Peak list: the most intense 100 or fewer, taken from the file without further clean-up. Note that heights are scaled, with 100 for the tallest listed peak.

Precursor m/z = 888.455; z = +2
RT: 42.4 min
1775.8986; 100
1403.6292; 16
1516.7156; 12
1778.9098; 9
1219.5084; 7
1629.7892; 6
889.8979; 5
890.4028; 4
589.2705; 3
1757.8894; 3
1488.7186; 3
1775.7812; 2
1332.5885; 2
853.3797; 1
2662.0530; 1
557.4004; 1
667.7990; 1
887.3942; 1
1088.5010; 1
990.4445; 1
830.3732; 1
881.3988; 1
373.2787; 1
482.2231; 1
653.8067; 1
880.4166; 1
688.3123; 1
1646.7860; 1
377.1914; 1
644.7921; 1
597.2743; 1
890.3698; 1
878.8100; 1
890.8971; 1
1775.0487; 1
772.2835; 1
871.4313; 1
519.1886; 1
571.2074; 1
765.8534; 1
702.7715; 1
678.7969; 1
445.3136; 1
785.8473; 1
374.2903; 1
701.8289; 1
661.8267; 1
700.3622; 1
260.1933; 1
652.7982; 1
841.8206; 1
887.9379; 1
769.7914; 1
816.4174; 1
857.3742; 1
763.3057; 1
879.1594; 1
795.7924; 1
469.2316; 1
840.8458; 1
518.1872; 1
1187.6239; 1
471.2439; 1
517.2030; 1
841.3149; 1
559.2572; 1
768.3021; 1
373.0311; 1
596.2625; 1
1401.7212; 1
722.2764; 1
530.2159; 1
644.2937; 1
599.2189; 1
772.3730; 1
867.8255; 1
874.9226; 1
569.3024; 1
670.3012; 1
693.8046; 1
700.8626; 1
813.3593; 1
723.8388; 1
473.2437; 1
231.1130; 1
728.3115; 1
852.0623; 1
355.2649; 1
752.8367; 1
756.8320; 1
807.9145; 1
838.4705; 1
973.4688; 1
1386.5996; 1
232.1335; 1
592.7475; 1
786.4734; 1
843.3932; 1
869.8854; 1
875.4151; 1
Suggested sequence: GYRPDTYHNDIALLK (secure, 99%)
Mods: none; Chemical formula: C80H122N22O24; Theoretical neutral mass: 1774.9002 Da; Intensity explained: 74%; Cleavages seen: 9 of 14; From protein: coagulation factor Xa (f10, A0A8C9ZBL3)
Peaks accounted for:
260.1933 y2
373.2787 y3
377.1914 b3
517.2030 int DTYH
557.4004 y5
589.2705 b5
693.8046 b12-NH3++
700.3622 y12++
700.8626 y12++ iso1
786.4734 y7
853.3797 b7
990.4445 b8
1219.5084 b10
1332.5885 b11
1386.5996 b12-NH3
1403.6292 b12
1488.7186 a13
1516.7156 b13
1629.7892 b14
1775.8986 p

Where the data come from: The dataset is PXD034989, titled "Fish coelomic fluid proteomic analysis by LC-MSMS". The protein sample was treated with trypsin for digestion. The instrument used was timsTOF Pro.